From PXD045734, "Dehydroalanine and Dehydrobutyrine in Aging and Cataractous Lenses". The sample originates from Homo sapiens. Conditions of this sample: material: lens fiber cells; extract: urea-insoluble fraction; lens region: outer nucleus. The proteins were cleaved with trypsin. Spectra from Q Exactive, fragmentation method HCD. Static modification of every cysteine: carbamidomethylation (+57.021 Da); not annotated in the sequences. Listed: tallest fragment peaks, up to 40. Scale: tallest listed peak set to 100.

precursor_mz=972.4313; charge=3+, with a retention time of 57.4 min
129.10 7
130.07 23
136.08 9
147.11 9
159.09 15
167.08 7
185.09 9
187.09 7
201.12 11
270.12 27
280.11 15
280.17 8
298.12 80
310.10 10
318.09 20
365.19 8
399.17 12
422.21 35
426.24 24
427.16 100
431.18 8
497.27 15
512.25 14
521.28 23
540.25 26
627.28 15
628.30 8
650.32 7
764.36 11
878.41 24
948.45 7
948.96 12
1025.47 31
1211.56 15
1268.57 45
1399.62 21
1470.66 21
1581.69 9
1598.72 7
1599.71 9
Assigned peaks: 147.11: y1, 365.19: y3, 422.21: y4, 521.28: y5, 650.32: y6, 764.36: y7, 878.41: y8, 1025.47: y9, 1211.56: y10, 1268.57: y11, 1399.62: y12, 1470.66: y13, 1598.72: y14, 948.45: y17²⁺, 298.12: b2, 427.16: b3, 540.25: b4, 627.28: b5, 129.10: y1-H2O, 1581.69: y14-NH3, 280.11: b2-H2O, 270.12: a2, 399.17: a3, 512.25: a4, 167.08: int. PS-H2O, 185.09: int. PS, 201.12: int. IS, 318.09: int. SDD, 426.24: int. PSLQ, 431.18: int. ISDD, 497.27: int. PSLQA, 136.08: imm(Y), 159.09: imm(W), 948.96: y17²⁺+i
Proposed sequence: [Gln->pyro-Glu]-QWEISDDYPSLQAMGWFNNEVGSMK
Estimated confidence: confident
Modified residues: cyclisation to pyroglutamate on the N-terminus
Formula: C130H183N31O42S2
Calculated mass: 2914.2578 Da
Error: +4.9 ppm
Explained intensity: 92%
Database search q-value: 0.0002
Protein: Beta-crystallin A3 (CRYBA1, P05813)
Neutral mass: 2914.272 Da